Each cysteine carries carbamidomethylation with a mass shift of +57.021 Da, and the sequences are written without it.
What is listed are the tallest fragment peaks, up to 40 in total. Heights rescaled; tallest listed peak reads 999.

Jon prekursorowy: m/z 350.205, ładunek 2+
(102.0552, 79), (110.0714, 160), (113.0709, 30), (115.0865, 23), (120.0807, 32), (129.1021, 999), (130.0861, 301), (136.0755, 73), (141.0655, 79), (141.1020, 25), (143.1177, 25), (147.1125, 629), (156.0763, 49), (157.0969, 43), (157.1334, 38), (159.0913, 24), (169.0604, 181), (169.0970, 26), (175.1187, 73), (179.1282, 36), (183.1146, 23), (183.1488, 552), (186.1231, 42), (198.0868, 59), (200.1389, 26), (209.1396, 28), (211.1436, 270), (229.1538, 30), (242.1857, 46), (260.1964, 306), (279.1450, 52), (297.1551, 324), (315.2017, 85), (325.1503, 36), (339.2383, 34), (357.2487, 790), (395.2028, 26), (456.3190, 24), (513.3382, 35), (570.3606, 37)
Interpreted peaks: 147.1125 y1 | 260.1964 y2 | 357.2487 y3 | 456.3190 y4 | 513.3382 y5 | 570.3606 y6 | 129.1021 y1-H2O | 130.0861 y1-NH3 | 242.1857 y2-H2O | 339.2383 y3-H2O | 169.0604 b2-H2O | 325.1503 b4-H2O | 102.0552 a1 | 157.0969 int. GV | 183.1488 int. PL-CO | 211.1436 int. PL
Best match: EGGVPLK, near certain, 99%
Bond coverage: 6 of 6 | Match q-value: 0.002

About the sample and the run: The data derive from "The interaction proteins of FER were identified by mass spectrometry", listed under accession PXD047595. Sample source (organism): Arabidopsis thaliana. Sample details: genotype: FER-GFP transgenic; treatment: FER-GFP pull-down. The enzyme used for digestion was trypsin. Fragment spectra were generated by HCD and measured on Q Exactive Plus.